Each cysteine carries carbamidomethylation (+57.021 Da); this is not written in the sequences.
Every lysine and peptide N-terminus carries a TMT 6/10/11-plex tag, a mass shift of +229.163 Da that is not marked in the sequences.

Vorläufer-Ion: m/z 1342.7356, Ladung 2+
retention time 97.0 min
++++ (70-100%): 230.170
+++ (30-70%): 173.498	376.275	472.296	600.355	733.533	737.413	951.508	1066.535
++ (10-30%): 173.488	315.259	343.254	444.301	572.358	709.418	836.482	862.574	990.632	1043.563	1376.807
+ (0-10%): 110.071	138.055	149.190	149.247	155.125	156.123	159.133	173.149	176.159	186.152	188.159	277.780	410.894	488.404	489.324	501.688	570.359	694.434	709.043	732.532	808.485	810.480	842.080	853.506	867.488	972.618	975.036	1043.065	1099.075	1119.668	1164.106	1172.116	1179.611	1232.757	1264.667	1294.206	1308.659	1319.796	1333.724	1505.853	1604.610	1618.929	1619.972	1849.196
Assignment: LEQHVDDLEGSLEQEKK [99%]
PTMs: only the fixed ones
Elemental formula: C108[13C]12H197N26[15N]3O39
Intensity explained: 78%
Bond coverage: 16 of 16
Order taken from the database: none
Peaks accounted for: 110.071 is immonium H; 230.170 is whole tag; 315.259 is a1; 343.254 is b1; 376.275 is y1; 444.301 is a2; 472.296 is b2; 572.358 is a3; 600.355 is b3; 709.418 is a4; 733.533 is y2; 737.413 is b4; 808.485 is a5; 836.482 is b5; 862.574 is y3; 867.488 is y11++; 951.508 is b6; 972.618 is y4-H2O; 990.632 is y4; 1043.065 is y14++; 1043.563 is y14++ M+1; 1066.535 is b7; 1119.668 is y5; 1179.611 is b8; 1232.757 is y6; 1308.659 is b9; 1319.796 is y7; 1333.724 is p-H2O++; 1376.807 is y8; 1505.853 is y9; 1618.929 is y10

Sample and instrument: Organism of origin: Sus scrofa domesticus. Sample conditions: strain: Large White; material: myocardial tissue. Proteolysis was carried out with trypsin. Fragmentation by HCD; spectra measured on Orbitrap Fusion.